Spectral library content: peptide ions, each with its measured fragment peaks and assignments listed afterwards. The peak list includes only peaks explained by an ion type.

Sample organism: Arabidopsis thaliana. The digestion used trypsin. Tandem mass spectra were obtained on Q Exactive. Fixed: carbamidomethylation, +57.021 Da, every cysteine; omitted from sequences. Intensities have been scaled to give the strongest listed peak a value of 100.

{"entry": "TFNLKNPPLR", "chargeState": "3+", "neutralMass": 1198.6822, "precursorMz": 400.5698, "peak_list": [[482.311, 100, "y4"], [596.353, 66, "y5"], [724.455, 35, "y6"], [476.299, 20, "y8++"], [549.822, 18, "y9++"], [467.780, 14, "y8-NH3++"]]}
Confidence: 99%

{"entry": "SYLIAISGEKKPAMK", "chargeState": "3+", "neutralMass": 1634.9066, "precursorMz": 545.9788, "peak_list": [[693.419, 100, "y13++"], [580.331, 93, "y11++"], [636.873, 91, "y12++"], [975.534, 77, "y9"], [1159.652, 38, "y11"], [488.267, 36, "y9++"], [888.500, 30, "y8"], [1088.628, 18, "y10"], [684.414, 12, "y13-H2O++"], [571.320, 11, "y11-H2O++"], [702.437, 9, "y6"], [627.872, 8, "y12-H2O++"]]}
Confidence: 99%

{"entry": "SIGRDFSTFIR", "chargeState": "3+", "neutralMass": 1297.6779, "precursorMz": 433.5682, "peak_list": [[549.791, 100, "y9++"], [606.335, 11, "y10++"], [435.268, 10, "y3"], [536.320, 9, "y4"], [623.354, 7, "y5"], [885.449, 7, "y7"], [770.425, 4, "y6"], [676.350, 3, "b6"], [745.364, 2, "b7-H2O"], [763.374, 2, "b7"], [648.352, 2, "a6"]]}
Confidence: 99%